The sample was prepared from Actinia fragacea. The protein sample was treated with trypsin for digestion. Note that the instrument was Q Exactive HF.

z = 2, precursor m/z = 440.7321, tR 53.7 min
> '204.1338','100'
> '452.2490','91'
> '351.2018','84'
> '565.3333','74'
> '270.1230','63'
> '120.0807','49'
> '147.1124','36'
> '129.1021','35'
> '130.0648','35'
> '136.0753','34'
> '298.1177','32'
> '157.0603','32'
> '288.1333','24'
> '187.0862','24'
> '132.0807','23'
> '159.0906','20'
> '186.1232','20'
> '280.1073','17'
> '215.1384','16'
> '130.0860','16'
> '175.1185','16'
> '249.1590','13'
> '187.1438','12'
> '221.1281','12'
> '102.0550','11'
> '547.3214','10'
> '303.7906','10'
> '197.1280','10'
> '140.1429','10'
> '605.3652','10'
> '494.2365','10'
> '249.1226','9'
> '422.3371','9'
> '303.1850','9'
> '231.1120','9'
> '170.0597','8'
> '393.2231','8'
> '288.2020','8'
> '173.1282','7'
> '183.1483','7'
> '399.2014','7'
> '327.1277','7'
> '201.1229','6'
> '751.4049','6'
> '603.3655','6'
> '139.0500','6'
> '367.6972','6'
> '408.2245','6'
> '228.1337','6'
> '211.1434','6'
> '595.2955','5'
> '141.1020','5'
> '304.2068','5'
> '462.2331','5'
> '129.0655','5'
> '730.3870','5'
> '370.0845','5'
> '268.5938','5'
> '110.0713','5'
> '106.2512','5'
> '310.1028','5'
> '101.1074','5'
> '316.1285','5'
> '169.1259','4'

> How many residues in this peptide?
The peptide is 7 residues long.

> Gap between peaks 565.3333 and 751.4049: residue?
Subtraction gives 186.0716, which matches the residue mass of tryptophan (W) (186.0793).

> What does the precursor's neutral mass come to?
With 1.00728 as the proton mass, (m/z − 1.00728) × 2 = 879.450 Da.

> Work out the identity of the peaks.
y2 at 204.1338, y4 at 452.2490, y3 at 351.2018, y5 at 565.3333, imm(F) at 120.0807, y1 at 147.1124, y1-H2O at 129.1021, b2-H2O at 298.1177, a2 at 288.1333, imm(W) at 159.0906, y2-H2O at 186.1232, int LT at 215.1384, y1-NH3 at 130.0860, int LT-CO at 187.1438, int TF-CO at 221.1281, a1 at 102.0550, y5-H2O at 547.3214, int LT-H2O at 197.1280, int TF at 249.1226, int TF-H2O at 231.1120, y6 at 751.4049, y6-NH3 2+ at 367.6972, imm(K) at 101.1074, b2 at 316.1285

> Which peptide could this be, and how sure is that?
EWLTFGK
Probability correct: 99%

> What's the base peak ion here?
Assignment for m/z 204.1338: y2, i.e. the last 2 residues (GK), charge 1+.

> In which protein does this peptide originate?
Uncharacterized protein LOC116296688 (LOC116296688, A0A6P8HZ90, Actinia tenebrosa), residues 638 to 644; number of other genes with the same peptide: 1.

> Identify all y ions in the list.
y1, y2, y3, y4, y5 and y6.

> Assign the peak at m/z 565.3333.
m/z 565.3333, ion y5, the last 5 residues (LTFGK), charge 1+.